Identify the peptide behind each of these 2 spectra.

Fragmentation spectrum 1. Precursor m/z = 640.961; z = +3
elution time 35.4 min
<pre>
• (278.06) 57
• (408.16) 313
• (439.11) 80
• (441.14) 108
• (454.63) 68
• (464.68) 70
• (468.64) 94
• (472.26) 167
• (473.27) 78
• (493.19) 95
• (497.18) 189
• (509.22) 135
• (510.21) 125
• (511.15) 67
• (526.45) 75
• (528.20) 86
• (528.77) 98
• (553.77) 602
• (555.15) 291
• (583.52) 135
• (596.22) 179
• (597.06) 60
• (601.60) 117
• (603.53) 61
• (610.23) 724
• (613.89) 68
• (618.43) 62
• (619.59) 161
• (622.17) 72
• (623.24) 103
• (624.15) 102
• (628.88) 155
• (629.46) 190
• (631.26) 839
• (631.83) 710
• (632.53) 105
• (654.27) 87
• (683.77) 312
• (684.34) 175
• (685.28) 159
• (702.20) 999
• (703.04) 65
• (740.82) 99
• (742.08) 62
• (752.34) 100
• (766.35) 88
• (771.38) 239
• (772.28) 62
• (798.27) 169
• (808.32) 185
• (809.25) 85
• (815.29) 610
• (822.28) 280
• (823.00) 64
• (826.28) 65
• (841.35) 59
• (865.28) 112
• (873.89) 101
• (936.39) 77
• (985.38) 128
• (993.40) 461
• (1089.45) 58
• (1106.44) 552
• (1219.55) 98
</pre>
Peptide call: TPEYYPNAGLIM(ox)NYCR (0.99)
Fragment ions: 278.06 (y2), 408.16 (y6(2+)), 441.14 (y3), 464.68 (y7(2+)), 468.64 (b8(2+)), 493.19 (y8(2+)), 497.18 (b9(2+)), 528.77 (y9(2+)), 553.77 (b10(2+)), 555.15 (y4), 610.23 (b11(2+)), 654.27 (b5), 683.77 (b12(2+)), 702.20 (y5), 703.04 (y5 M+1), 740.82 (b13(2+)), 798.27 (y6-NH3), 815.29 (y6), 822.28 (b14(2+)), 865.28 (b7), 873.89 (b15(2+)), 936.39 (b8), 985.38 (y8), 993.40 (b9), 1089.45 (b10-NH3), 1106.44 (b10), 1219.55 (b11)

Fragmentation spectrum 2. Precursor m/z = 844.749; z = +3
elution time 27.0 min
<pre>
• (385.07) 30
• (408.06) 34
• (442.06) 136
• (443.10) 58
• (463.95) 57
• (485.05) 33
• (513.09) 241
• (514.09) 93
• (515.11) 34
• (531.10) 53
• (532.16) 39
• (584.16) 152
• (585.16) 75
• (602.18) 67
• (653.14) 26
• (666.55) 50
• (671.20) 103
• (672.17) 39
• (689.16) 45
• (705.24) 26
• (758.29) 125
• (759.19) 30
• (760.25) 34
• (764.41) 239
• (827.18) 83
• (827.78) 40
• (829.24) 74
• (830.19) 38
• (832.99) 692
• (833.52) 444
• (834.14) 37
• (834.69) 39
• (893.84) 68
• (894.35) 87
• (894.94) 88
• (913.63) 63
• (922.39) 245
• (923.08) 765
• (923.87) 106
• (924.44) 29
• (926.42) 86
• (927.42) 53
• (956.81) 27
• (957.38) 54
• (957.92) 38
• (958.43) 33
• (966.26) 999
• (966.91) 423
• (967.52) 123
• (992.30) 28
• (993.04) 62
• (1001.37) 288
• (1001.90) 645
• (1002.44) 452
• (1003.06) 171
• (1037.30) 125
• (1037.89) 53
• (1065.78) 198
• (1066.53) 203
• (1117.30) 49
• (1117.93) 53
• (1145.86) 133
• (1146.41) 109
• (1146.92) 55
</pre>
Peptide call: ELGCGAASGTPSGILYEPPAEKEQK (0.99)
Fragment ions: 385.07 (b4-H2O), 442.06 (b5-H2O), 513.09 (b6-H2O), 514.09 (b6-H2O M+1), 531.10 (b6), 584.16 (b7-H2O), 585.16 (b7-H2O M+1), 602.18 (b7), 671.20 (b8-H2O), 672.17 (b8-H2O M+1), 689.16 (b8), 764.41 (y23(3+)), 894.35 (y16(2+)), 922.39 (y17(2+)), 926.42 (y8 or b11-H2O), 966.26 (y18(2+)), 1001.90 (y19(2+)), 1037.30 (y20(2+)), 1065.78 (y21(2+)), 1117.30 (y22(2+)), 1145.86 (y23(2+))

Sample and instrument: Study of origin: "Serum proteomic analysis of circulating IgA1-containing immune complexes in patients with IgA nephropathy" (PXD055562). This sample is of Homo sapiens origin. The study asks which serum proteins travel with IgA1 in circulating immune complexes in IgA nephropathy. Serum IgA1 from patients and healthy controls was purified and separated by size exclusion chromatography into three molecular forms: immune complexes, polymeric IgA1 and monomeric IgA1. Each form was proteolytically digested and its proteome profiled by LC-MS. Protease: trypsin. The instrument was LTQ Orbitrap Velos. Fragment tolerance: 0.5 m/z.